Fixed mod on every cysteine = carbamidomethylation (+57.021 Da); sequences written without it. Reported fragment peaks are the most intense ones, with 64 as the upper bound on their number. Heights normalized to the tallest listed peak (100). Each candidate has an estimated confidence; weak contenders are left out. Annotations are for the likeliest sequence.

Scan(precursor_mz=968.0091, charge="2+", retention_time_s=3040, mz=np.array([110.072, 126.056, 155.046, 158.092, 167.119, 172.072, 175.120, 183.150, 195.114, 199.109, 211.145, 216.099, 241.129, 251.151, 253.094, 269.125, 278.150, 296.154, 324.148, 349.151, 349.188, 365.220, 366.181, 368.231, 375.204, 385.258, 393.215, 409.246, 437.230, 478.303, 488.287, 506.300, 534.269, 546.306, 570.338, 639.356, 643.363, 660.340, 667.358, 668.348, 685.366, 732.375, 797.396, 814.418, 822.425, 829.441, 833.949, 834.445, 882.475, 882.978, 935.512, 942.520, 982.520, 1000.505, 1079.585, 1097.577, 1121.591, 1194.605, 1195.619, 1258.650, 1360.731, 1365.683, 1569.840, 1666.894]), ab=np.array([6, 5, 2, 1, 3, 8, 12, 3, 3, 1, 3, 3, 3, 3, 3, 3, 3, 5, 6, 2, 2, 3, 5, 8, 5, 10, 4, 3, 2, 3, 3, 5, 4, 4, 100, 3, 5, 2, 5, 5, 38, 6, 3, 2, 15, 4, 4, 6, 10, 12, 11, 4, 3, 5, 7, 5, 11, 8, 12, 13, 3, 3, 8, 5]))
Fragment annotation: 110.072 immonium H | 155.046 b2-NH3 | 158.092 y1-NH3 | 167.119 int. PP-CO | 172.072 b2 | 175.120 y1 | 183.150 int. PL-CO | 195.114 int. PP | 199.109 int. PT | 211.145 int. PL | 241.129 a3 | 251.151 int. LH | 253.094 int. HN[+0.9840] | 269.125 b3 | 296.154 int. HW-CO | 324.148 int. HW | 349.151 b4-NH3 | 366.181 b4 | 368.231 y3-NH3 | 385.258 y3 | 393.215 int. PPPT | 409.246 int. PPTL | 437.230 int. LHW | 506.300 int. PPPTL | 546.306 int. PPTLH | 570.338 y5 | 643.363 int. PPPTLH | 660.340 b7-NH3 | 685.366 y6 | 797.396 b8-NH3 | 814.418 b8 | 822.425 y7 | 833.949 y14(2+) | 834.445 y14(2+)+i | 882.475 y15(2+) | 882.978 y15(2+)+i | 935.512 y8 | 1000.505 b9 | 1121.591 y9 | 1258.650 y10 | 1365.683 b12 | 1569.840 y13 | 1666.894 y14
Ranking:
* GNPPPTLHWLHN[+0.9840]GQPLR	high
Chemical formula: C88H131N27O23
Calculated mass: 1933.9911 Da
Precursor error: +6.5 ppm
Matched intensity: 79%
Protein match: NT-3 growth factor receptor (NTRK3, Q16288)
Location: 327-343
Organism: Homo sapiens
Measured neutral mass: 1934.004 Da

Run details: Species of origin: Homo sapiens. Protein digestion was performed with trypsin. How were the ions fragmented? By HCD.